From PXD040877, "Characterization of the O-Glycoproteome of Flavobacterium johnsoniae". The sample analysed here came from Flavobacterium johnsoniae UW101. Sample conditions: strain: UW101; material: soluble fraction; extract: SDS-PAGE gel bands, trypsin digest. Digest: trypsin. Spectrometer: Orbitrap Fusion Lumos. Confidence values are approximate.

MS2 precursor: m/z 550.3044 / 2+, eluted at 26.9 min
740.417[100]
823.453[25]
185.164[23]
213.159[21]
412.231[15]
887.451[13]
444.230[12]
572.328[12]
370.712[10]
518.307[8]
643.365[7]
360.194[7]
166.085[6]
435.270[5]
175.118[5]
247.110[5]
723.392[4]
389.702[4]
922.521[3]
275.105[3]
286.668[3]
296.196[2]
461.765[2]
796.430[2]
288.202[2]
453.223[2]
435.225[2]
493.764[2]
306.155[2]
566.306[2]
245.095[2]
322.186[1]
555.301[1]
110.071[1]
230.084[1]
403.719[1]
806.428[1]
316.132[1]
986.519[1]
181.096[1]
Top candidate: IVM(+15.99)PAHFLR
Probability correct: 0.99
Other candidates: none close
Theoretical neutral mass: 1098.6008 Da; Error: -6.0 ppm; Intensity explained: 93%; Bonds covered: 8 of 8; Protein match: Acyl-(Acyl-carrier-protein) desaturase (Fjoh_0968, A5FLC3); Residues whose order the peaks leave open: none
Peaks accounted for: Imm-H at 110.071 | y1 at 175.118 | a2 at 185.164 | b2 at 213.159 | int. M(+15.99)P at 245.095 | int. VM(+15.99) at 247.110 | y4^2 at 286.668 | y2 at 288.202 | b3-CH4SO at 296.196 | int. PAH at 306.155 | int. M(+15.99)PA at 316.132 | y5^2 at 322.186 | b3 at 360.194 | y6^2 at 370.712 | y7-CH4SO^2 at 412.231 | y3 at 435.270 | y7^2 at 444.230 | int. PAHF at 453.223 | y8-CH4SO^2 at 461.765 | y8^2 at 493.764 | prec-CH4SO^2 at 518.307 | y4-NH3 at 555.301 | int. PAHFL at 566.306 | y4 at 572.328 | y5 at 643.365 | y6-NH3 at 723.392 | y6 at 740.417 | y7-CH4SO at 823.453 | y7 at 887.451 | y8-CH4SO at 922.521 | y8 at 986.519